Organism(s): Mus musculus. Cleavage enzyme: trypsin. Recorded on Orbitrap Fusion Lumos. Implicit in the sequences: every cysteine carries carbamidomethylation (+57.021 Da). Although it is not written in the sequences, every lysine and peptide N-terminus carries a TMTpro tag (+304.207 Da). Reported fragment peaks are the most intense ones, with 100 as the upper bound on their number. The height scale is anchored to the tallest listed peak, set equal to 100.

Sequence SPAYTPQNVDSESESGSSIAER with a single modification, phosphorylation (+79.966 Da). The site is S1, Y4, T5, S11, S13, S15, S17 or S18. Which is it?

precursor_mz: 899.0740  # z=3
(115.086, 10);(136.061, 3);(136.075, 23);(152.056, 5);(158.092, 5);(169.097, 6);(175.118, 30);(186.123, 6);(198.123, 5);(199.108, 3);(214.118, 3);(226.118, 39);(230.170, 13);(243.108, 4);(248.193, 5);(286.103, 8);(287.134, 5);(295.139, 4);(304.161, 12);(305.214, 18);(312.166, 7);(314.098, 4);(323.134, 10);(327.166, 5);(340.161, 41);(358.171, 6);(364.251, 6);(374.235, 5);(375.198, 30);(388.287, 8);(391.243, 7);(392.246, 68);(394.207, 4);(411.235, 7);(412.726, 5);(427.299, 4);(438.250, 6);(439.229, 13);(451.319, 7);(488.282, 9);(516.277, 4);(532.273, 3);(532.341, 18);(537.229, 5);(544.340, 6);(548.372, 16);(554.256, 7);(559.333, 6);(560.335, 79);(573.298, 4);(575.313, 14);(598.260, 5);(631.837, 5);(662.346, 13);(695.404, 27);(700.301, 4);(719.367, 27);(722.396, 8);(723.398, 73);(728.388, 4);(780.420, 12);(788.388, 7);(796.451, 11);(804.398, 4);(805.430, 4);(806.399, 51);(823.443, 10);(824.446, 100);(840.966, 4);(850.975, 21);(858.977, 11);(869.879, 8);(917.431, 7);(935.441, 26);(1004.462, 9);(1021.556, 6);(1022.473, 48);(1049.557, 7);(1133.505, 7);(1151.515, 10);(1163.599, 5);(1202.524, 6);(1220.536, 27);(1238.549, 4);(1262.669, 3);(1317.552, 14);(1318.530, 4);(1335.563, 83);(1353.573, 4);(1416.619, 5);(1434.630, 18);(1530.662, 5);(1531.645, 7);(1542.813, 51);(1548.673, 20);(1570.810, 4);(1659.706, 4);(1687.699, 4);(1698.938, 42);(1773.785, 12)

S11 is the site: SPAYTPQNVDS[Phospho]ESESGSSIAER. Judged by y(10) at 1022.473 and y(11) at 1151.515, the fit is to S11 and not to S13. Checked against y(8) at 806.399, y(9) at 935.441 and y(10) at 1022.473: S11 fits, no fit for S15. Localization to S11 is in line with b(5) at 824.446, b(7) at 1049.557 and b(8) at 1163.599; localization to T5 is not.

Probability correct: 98%
Fragment ions: [(175.12, "y(1)"), (304.16, "y(2)"), (375.20, "y(3)"), (488.28, "y(4)"), (575.31, "y(5)"), (662.35, "y(6)"), (719.37, "y(7)"), (806.40, "y(8)"), (935.44, "y(9)"), (1022.47, "y(10)"), (1151.52, "y(11)"), (392.25, "b(1)"), (560.34, "b(3)"), (723.40, "b(4)"), (824.45, "b(5)"), (1049.56, "b(7)"), (1163.60, "b(8)"), (1262.67, "b(9)"), (158.09, "y(1)-NH3"), (287.13, "y(2)-NH3"), (358.17, "y(3)-NH3"), (788.39, "y(8)-H2O"), (917.43, "y(9)-H2O"), (1004.46, "y(10)-H2O"), (1133.51, "y(11)-H2O"), (1220.54, "y(12)-H3PO4"), (1335.56, "y(13)-H3PO4"), (1434.63, "y(14)-H3PO4"), (1548.67, "y(15)-H3PO4"), (1773.79, "y(17)-H3PO4"), (364.25, "a(1)"), (532.34, "a(3)"), (695.40, "a(4)"), (796.45, "a(5)"), (1021.56, "a(7)"), (169.10, "PA internal"), (186.12, "NV-CO internal"), (198.12, "PQ-CO internal"), (199.11, "TP internal"), (214.12, "NV internal"), (226.12, "PQ internal"), (243.11, "QN internal"), (327.17, "TPQ internal"), (340.16, "PQN internal"), (439.23, "PQNV internal"), (554.26, "PQNVD internal"), (136.08, "Y immonium"), (305.21, "cleaved tag")]